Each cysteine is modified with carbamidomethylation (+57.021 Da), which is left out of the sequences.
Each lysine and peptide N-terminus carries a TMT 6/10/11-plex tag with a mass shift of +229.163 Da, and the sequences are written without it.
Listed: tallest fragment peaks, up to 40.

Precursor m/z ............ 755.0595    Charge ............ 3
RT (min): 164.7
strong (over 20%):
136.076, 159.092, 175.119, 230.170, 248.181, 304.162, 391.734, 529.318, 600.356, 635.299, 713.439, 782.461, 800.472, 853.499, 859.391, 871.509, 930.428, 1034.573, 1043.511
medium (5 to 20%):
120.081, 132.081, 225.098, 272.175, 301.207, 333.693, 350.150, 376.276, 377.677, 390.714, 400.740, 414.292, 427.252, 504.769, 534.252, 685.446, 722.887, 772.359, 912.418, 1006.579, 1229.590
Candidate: ALDALSAYWIASHTTEER
Assignment confidence: confident, 99%
Molecular formula: C98[13C]4H156N25[15N]O32; Matched intensity: 85%; Backbone bonds with an ion: 16 of 17; Peptide ends: one end was not made by the enzyme
Peaks accounted for:
imm(Y)	136.08
imm(W)	159.09
y1	175.12
internal SH	225.10
whole tag	230.17
b1	301.21
y2	304.16
internal YW	350.15
y6-H2O^2	377.68
b2	414.29
b3	529.32
y4	534.25
b4	600.36
y5	635.30
a5	685.45
b5	713.44
y6	772.36
b6-H2O	782.46
b6	800.47
b7-H2O	853.50
y7	859.39
b7	871.51
y8-H2O	912.42
y8	930.43
a8	1006.58
b8	1034.57
y9	1043.51
y10	1229.59

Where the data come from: This sample is of Homo sapiens origin. Sample conditions: material: lung tissue; clinical group: never-smoker lung adenocarcinoma without EGFR or ALK alteration; extract: tryptic peptides, high-pH reversed-phase fraction, global proteome; fraction: 10. Protease used: trypsin. Instrument = Q Exactive; fragmentation = HCD.